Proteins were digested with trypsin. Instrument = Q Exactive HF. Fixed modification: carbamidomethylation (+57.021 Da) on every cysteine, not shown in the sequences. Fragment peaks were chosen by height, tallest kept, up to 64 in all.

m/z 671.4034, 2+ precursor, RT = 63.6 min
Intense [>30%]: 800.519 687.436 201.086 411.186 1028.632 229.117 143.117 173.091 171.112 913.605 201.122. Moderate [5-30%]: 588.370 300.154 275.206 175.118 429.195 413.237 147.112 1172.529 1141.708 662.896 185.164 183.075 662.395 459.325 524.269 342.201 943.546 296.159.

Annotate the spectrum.
y1	147.112
a2	173.091
b2-H2O	183.075
b2	201.086
int(LD-CO)	201.122
int(LD)	229.117
y2	275.206
b3-H2O	296.159
int(ALD)	300.154
int(LDL)	342.201
b4-H2O	411.186
int(ALDL)	413.237
b4	429.195
y4	459.325
b5-H2O	524.269
y5	588.370
parent-H2O²⁺	662.395
parent-H2O²⁺ iso1	662.896
y6	687.436
y7	800.519
y8	913.605
y9	1028.632
y10	1141.708

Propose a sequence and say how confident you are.
EALDLIVEAIKK
Est. probability: 99%